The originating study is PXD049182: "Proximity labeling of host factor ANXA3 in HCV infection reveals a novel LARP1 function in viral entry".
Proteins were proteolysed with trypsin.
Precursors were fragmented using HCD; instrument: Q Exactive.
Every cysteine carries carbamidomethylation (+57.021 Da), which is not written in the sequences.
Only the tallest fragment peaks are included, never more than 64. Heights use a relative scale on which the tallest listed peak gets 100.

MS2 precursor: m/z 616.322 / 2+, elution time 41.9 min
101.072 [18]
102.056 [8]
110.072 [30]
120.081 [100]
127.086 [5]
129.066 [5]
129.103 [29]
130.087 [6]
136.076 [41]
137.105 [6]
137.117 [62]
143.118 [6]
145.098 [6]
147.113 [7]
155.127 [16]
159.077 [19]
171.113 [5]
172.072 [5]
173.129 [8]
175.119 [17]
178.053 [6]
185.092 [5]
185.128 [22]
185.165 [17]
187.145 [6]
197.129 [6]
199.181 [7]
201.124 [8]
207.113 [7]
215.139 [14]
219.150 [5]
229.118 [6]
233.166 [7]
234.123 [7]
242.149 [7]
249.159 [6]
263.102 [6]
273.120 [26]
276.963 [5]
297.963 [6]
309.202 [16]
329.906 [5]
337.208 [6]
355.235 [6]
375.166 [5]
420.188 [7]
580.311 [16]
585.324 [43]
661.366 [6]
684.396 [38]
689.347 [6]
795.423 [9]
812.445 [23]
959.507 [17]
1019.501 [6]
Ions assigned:
y1	185.128
y2	242.149
y3	355.235
y5	585.324
y6	684.396
y7	812.445
b2	159.077
b3	273.120
b4	420.188
y7-NH3	795.423
internal-LG-CO	143.118
internal-LG	171.113
internal-GN	172.072
internal-VT-CO	173.129
internal-VT	201.124
immonium Q	101.072
immonium E	102.056
immonium F	120.081
Best hit: TGNFQVTELGR[Label:13C(6)15N(4)] (secure, 99%)
PTMs: a heavy SILAC label on R11 | Chemical formula: C46[13C]6H84N12[15N]4O18 | Calculated monoisotopic mass: 1230.6232 Da | Share of listed intensity explained: 45% | From protein: U5 small nuclear ribonucleoprotein 200 kDa helicase (SNRNP200, O75643) | Residues: 976-986 | Precursor neutral mass: 1230.629 Da